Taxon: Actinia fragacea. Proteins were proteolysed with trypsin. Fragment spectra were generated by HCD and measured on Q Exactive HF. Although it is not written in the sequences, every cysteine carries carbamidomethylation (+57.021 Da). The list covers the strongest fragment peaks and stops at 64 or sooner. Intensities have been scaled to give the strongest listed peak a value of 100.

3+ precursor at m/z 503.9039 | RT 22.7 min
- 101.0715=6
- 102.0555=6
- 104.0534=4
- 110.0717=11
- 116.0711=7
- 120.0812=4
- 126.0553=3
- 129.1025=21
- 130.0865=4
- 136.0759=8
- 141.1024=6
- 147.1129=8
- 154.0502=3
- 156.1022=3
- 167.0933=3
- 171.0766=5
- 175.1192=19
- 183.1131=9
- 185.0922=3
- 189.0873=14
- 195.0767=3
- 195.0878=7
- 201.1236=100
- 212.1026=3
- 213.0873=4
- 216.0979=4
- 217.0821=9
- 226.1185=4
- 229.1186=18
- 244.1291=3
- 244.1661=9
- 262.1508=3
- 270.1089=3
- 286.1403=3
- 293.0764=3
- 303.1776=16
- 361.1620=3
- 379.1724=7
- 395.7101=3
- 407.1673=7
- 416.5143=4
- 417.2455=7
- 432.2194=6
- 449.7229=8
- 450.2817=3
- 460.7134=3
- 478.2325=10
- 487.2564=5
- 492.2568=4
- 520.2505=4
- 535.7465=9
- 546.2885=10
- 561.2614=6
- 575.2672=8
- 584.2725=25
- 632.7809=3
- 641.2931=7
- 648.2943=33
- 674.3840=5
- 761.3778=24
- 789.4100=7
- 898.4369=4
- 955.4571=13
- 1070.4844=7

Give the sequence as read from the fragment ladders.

The precursor ion at m/z 503.9039 carries charge 3+, so its neutral mass is 1508.690 Da.

y-ion series, C-terminus onward, starting at 19.018 (water plus a proton):
y1 175.1192: +156.1014 = R
y2 303.1776: +128.0584 = Q
y3 432.2194: +129.0418 = E
y4 561.2614: +129.0420 = E
y5 648.2943: +87.0329 = S
y6 761.3778: +113.0835 = L/I
y7 898.4369: +137.0591 = H
y8 955.4571: +57.0202 = G
y9 1070.4844: +115.0273 = D
MH+ minus the last y ion: 439.21 = an unassigned stretch

Reading, N- to C-terminus: [gap 439.21]DGHLSEEQR (unresolved stretches are given as masses). Any L could be I.

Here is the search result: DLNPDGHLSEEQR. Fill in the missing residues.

439.21 Da is DLNP, whose residues add up to 439.207.
Total: 1508.686 Da calculated, 1508.690 Da from the precursor.

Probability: 99%
Fragment matches: 175.1192: y1, 303.1776: y2, 432.2194: y3, 561.2614: y4, 648.2943: y5, 761.3778: y6, 898.4369: y7, 449.7229: y7(2+), 955.4571: y8, 478.2325: y8(2+), 1070.4844: y9, 535.7465: y9(2+), 584.2725: y10(2+), 641.2931: y11(2+), 229.1186: b2, 575.2672: y10-H2O(2+), 632.7809: y11-NH3(2+), 201.1236: a2, 167.0933: internal GH-CO, 185.0922: internal PD-CO, 189.0873: internal SE-CO, 195.0878: internal GH, 212.1026: internal NP, 213.0873: internal PD, 217.0821: internal SE, 270.1089: internal PDG, 407.1673: internal PDGH, 520.2505: internal PDGHL, 101.0715: Imm-Q, 102.0555: Imm-E, 110.0717: Imm-H